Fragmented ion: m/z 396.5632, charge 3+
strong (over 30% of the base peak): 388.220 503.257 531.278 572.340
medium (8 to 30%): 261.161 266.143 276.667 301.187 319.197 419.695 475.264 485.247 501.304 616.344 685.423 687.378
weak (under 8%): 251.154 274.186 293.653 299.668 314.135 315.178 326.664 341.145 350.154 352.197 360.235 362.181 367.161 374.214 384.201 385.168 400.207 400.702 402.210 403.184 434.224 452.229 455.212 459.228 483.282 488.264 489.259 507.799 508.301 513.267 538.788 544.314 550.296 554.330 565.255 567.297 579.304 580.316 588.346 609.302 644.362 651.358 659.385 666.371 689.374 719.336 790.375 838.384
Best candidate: RTGSTLALSGPK
Confidence: 0.99
Competing matches: none found
Mods: none
Chemical formula: C50H90N16O17
Precursor mass error: +0.7 ppm
Intensity explained: 50%
Backbone bonds with an ion: 7 of 11
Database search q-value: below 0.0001
Source protein: Acetyl-coenzyme A synthetase (acsA, Q1D984)
Residues whose order the peaks leave open: R1-G3, G10-K12
Marked peaks: 572.340 y6, 503.257 b5, 388.220 y4, 501.304 y5, 485.247 b5-H2O, 616.344 b6, 301.187 y3, 475.264 a5, 687.378 b7, 685.423 y7, 588.346 a6, 402.210 b4, 384.201 b4-H2O, 315.178 b3, 554.330 y6-H2O, 659.385 a7, 251.154 y5^2+, 374.214 a4, 299.668 b6-H2O^2+

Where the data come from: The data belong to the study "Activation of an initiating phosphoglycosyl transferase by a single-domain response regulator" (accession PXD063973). The material is from Myxococcus xanthus DK 1622. The study asks how the phosphorylated single-domain response regulator EpsW activates exopolysaccharide biosynthesis in Myxococcus xanthus. It compares whole-cell proteomes of an epsW deletion mutant and wild type, and uses MiniTurbo proximity labelling (mTurbo-EpsW versus an sfGFP-mTurbo control) in wild type, difE and difD difG mutant backgrounds to find EpsW interaction partners. Experimental condition: strain: DK1622 background; material: cells. Digest: trypsin. Tandem mass spectra were obtained on Orbitrap Exploris 480 by means of HCD fragmentation.